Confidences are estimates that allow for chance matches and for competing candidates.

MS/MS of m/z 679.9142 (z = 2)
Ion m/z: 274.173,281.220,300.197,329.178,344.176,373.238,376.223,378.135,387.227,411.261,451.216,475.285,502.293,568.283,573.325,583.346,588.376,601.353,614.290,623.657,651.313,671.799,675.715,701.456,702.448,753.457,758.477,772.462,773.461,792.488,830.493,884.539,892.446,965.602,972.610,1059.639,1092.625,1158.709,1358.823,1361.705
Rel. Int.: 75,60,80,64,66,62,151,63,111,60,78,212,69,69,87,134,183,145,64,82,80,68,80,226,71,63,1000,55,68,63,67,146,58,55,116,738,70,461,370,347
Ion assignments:
300.197,b3
376.223,y3
387.227,b4
475.285,y4
583.346,b5-H2O
588.376,y5
601.353,b5
701.456,y6
753.457,b7-H2O
758.477,y7
884.539,b8
965.602,b9-H2O
972.610,y8
1059.639,y9
1158.709,y10
1358.823,precursor
Peptide: SLVSK(hib)GILVQTK
Match confidence: probable
PTMs: hydroxyisobutyrylation on K5 | Formula: C61H111N15O19 | Theoretical neutral mass: 1357.8181 Da | Error: -3.1 ppm | Matched intensity: 69% | Cleavages seen: 8 of 11 | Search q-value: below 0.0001 | Neutral mass: 1357.814 Da | Residues whose order the peaks leave open: S1-L2, Q10-K12

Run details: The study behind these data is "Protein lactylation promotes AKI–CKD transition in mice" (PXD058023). Source species: Mus musculus. Sample details: material: kidney. Proteins were cut into peptides with trypsin. Instrument used: timsTOF Pro. The peak lists were processed by MaxQuant, which moves fragments of known charge to their 1+ m/z.